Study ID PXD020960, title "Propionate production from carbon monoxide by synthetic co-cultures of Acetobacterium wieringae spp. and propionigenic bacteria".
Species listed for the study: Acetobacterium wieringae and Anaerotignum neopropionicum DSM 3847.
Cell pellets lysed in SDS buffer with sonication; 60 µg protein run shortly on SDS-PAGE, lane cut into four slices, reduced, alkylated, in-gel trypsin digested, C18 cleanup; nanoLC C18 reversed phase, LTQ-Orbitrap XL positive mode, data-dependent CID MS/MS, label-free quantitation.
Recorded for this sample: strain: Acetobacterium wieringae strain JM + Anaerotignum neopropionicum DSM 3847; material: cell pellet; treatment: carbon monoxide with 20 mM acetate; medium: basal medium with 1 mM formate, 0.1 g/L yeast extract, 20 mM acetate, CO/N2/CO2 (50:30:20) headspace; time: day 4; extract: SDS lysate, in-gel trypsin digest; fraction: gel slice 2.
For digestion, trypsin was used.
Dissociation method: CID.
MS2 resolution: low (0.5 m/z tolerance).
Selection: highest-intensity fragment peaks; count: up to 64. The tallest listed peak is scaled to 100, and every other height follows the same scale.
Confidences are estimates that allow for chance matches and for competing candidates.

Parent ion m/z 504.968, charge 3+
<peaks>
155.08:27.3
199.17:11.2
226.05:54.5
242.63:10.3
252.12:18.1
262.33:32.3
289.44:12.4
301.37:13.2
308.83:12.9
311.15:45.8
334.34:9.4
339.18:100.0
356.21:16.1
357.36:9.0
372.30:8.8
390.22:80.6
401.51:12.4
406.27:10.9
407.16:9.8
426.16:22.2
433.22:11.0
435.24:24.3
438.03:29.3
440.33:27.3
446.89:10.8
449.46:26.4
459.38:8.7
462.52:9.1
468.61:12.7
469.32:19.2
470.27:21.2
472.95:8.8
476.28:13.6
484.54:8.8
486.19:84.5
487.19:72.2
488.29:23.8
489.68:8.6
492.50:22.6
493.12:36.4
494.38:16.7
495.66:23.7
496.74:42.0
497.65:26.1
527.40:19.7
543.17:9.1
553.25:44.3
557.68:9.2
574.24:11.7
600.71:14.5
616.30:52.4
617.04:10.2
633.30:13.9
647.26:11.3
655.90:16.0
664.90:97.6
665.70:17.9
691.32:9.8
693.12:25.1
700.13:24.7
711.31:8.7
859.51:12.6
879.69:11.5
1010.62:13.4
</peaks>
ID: IATKLPSWLIQSR, 99%
Mods: none | Elemental formula: C70H117N19O18 | Calculated monoisotopic mass: 1511.8824 Da | Intensity explained: 24% | Backbone bonds with an ion: 7 of 12 | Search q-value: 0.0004 | Neutral mass: 1511.882 Da | Order not shown by the fragments: I1-A2, T3-L5, P6-S7, S12-R13
Assignments: 262.33 y_2 +SR, 390.22 y_3 +Q, 616.30 y_5 +LI, 308.83 y_5^2, 664.90 y_11^2, 527.40 b_5, 711.31 b_7 +PS, 356.21 b_7^2, 449.46 b_8^2 +W, 1010.62 b_9 +L, 372.30 y_3-H2O